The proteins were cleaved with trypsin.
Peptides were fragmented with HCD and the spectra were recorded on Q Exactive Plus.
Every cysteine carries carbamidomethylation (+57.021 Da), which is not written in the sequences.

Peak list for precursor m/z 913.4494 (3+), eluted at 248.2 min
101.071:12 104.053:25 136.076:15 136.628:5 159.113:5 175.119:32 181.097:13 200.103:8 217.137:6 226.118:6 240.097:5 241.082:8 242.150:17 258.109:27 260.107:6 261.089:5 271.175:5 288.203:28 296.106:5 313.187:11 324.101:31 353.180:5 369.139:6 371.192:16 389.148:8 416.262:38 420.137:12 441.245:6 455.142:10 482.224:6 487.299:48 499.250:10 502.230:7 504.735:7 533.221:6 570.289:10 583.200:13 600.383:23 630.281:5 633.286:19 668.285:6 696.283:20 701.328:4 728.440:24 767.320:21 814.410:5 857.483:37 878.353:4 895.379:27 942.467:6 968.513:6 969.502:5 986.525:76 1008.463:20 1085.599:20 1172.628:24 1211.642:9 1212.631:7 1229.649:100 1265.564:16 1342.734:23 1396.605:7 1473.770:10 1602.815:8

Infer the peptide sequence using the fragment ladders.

Since the precursor at m/z 913.4494 has charge 3+, its neutral mass is 2737.326 Da.

y series from the C-terminal end, starting value H2O + H+ (19.018):
y1 175.119: +156.101 = R
y2 288.203: +113.084 = L/I
y3 416.262: +128.059 = Q
y4 487.299: +71.037 = A
y5 600.383: +113.084 = L/I
y6 728.440: +128.057 = Q
y7 857.483: +129.043 = E
y8 986.525: +129.042 = E
y9 1085.599: +99.074 = V
y10 1172.628: +87.029 = S
y11 1229.649: +57.021 = G
y12 1342.734: +113.085 = L/I
y13 1473.770: +131.036 = M
y14 1602.815: +129.045 = E
Intact peptide (MH+) less the final y ion: 1135.52 = an open gap

Reading the b ions from the N-terminus, with a proton (1.007) as the start:
b2 324.101: +323.094 = a gap that could be C(+57.02) + Y
b3 455.142: +131.041 = M
b4 583.200: +128.058 = Q
b5 696.283: +113.083 = L/I
b6 767.320: +71.037 = A
b7 895.379: +128.059 = Q
b8 1008.463: +113.084 = L/I
b10 1265.564: +257.101 = a gap that could be A + W, or C(+57.02) + P, or E + Q
b11 1396.605: +131.041 = M

Across the two ladders, b 1008.463 to the complement of y 1602.815: 128.06 = Q

From these steps alone: <323.094>MQLAQLQEMLGSVEEQLAQLR. L = Leu or Ile.

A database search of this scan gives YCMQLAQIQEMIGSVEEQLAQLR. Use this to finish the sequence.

- YC[+57.0215]: calculated 323.094, observed 323.094
The whole peptide comes to 2737.324 Da, against 2737.326 measured.

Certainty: very strong
Assigned peaks: immonium Q at 101.07, immonium M at 104.05, immonium Y at 136.08, y(1)+ at 175.12, internal-AQ at 200.10, internal-QE-H2O at 240.10, internal-QL at 242.15, internal-QE at 258.11, internal-MQ at 260.11, internal-EM at 261.09, y(2)-NH3+ at 271.18, y(2)+ at 288.20, a(2)+ at 296.11, internal-QLA at 313.19, b(2)+ at 324.10, internal-IQE-H2O at 353.18, internal-IQE at 371.19, internal-QEM at 389.15, y(3)+ at 416.26, internal-CMQ at 420.14, internal-QLAQ at 441.25, b(3)+ at 455.14, y(4)+ at 487.30, internal-QIQE at 499.25, internal-IQEM at 502.23, internal-CMQL at 533.22, b(4)+ at 583.20, y(5)+ at 600.38, a(5)+ at 668.29, b(5)+ at 696.28, y(6)+ at 728.44, b(6)+ at 767.32, y(7)+ at 857.48, b(7)-NH3+ at 878.35, b(7)+ at 895.38, y(8)-H2O+ at 968.51, y(8)-NH3+ at 969.50, y(8)+ at 986.53, b(8)+ at 1008.46, y(9)+ at 1085.60, y(10)+ at 1172.63, y(11)-H2O+ at 1211.64, y(11)-NH3+ at 1212.63, y(11)+ at 1229.65, b(10)+ at 1265.56, y(12)+ at 1342.73, b(11)+ at 1396.61, y(13)+ at 1473.77, y(14)+ at 1602.82